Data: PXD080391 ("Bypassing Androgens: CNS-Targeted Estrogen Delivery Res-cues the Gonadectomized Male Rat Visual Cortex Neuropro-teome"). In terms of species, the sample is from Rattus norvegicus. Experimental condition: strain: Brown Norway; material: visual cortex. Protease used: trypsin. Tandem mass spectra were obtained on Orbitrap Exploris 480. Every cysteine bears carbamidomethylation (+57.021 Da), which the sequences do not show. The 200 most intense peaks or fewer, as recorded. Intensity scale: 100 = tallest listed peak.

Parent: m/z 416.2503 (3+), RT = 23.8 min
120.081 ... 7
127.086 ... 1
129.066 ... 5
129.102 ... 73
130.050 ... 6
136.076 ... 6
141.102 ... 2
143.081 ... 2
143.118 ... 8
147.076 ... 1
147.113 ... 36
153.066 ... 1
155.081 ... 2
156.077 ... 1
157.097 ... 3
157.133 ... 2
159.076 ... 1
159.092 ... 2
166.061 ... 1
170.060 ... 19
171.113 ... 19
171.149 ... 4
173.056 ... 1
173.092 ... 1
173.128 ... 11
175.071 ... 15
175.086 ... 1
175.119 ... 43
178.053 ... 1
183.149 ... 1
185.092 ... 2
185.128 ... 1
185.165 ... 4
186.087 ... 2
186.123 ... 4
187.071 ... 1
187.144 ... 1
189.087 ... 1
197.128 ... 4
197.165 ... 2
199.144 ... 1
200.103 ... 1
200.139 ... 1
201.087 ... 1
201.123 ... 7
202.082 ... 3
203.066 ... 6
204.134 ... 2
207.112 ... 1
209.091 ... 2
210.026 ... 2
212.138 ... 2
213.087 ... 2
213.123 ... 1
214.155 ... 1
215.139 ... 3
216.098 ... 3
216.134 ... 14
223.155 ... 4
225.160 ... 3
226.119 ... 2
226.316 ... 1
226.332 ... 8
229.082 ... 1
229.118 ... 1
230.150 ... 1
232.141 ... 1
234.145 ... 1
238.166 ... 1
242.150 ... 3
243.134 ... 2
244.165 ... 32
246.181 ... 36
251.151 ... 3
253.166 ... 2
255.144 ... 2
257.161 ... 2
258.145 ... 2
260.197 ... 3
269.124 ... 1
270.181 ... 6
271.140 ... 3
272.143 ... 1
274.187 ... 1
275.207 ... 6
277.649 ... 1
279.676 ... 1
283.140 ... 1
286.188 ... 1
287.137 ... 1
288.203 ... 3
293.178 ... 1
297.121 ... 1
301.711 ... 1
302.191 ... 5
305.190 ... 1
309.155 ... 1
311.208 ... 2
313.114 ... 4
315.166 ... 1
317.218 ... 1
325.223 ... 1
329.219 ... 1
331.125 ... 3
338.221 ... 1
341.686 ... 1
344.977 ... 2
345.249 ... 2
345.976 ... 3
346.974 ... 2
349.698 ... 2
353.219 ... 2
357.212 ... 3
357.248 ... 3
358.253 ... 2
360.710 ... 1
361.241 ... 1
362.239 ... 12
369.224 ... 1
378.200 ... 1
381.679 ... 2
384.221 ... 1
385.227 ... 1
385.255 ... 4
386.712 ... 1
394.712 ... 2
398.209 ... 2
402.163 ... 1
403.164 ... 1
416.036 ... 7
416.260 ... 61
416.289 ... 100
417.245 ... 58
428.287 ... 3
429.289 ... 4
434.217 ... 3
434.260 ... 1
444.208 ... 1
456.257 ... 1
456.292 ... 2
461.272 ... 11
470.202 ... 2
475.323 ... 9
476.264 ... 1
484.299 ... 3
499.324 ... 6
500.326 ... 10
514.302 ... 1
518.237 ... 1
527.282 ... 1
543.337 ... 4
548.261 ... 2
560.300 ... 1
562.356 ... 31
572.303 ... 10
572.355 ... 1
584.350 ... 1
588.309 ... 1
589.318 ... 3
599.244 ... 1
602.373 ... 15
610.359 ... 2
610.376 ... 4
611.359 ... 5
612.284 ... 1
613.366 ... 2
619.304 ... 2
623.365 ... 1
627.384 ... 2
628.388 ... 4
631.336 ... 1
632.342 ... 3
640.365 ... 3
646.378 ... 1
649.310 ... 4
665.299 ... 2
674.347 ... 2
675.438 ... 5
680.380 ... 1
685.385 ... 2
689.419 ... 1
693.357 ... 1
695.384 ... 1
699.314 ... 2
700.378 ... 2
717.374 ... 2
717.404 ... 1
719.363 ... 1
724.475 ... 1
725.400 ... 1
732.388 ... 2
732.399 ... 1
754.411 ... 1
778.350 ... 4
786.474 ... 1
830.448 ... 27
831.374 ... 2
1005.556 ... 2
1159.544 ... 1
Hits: {"KLDSQISLSKK": "high, 99%"}
Error: -0.1 ppm; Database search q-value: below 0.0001; Neutral mass: 1245.729 Da
Peak identities:
y1	147.113
y2	275.207
y3	362.239
y4	475.323
y4^2	238.166
y5	562.356
y6	675.438
y6^2	338.221
y9	1005.556
b3	357.212
b5	572.303
b6	685.385
b7^2	386.712
y1-H2O	129.102
y7-NH3	786.474
b2-NH3	225.160
b5-H2O^2	277.649
b7-H2O	754.411
b7-NH3^2	378.200
a3	329.219
Looks chimeric with: DSQAALPK/2 at m/z 415.22, with b2 203.066, y2 244.165, b3 331.125, y3 357.248, b4 402.163, y4 428.287, y5 499.324, y6 627.384